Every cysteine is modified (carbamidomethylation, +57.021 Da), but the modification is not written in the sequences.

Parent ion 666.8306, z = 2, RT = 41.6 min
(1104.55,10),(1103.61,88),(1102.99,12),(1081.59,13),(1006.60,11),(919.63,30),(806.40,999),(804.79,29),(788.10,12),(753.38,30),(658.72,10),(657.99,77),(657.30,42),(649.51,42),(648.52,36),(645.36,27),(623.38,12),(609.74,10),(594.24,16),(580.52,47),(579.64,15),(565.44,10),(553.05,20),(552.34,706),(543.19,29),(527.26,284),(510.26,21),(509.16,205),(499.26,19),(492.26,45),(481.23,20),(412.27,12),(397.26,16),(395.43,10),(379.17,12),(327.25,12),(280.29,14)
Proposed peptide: NDPSLPEPACVK(+6.02) (confident, 99%)
Formula: C50[13C]6H91N15O20S
Theoretical neutral mass: 1331.6487 Da
Explained intensity: 83%
Cleavages seen: 5 of 11
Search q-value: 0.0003
Source protein: Asparagine--tRNA ligase, cytoplasmic (Nars1, Q8BP47)
Position in protein: 116-127
Species: Mus musculus
Peaks accounted for:
(1104.55,10) <y10+ isotope>,(1103.61,88) <y10+>,(1102.99,12) <?>,(1081.59,13) <?>,(1006.60,11) <?>,(919.63,30) <y8+>,(806.40,999) <y7+>,(804.79,29) <?>,(788.10,12) <?>,(753.38,30) <b7+>,(658.72,10) <?>,(657.99,77) <p-H2O++>,(657.30,42) <?>,(649.51,42) <?>,(648.52,36) <?>,(645.36,27) <?>,(623.38,12) <?>,(609.74,10) <?>,(594.24,16) <?>,(580.52,47) <y5+>,(579.64,15) <?>,(565.44,10) <?>,(553.05,20) <?>,(552.34,706) <y10++>,(543.19,29) <?>,(527.26,284) <b5+>,(510.26,21) <?>,(509.16,205) <b5-H2O+>,(499.26,19) <?>,(492.26,45) <?>,(481.23,20) <?>,(412.27,12) <y3+>,(397.26,16) <?>,(395.43,10) <?>,(379.17,12) <?>,(327.25,12) <?>,(280.29,14) <?>

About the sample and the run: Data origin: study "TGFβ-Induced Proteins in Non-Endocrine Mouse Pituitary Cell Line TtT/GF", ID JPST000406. The sample under study is from Mus musculus. The protease here was trypsin. Data acquired on LTQ Orbitrap. Fragments were measured at unit resolution, so match them within 0.5 m/z.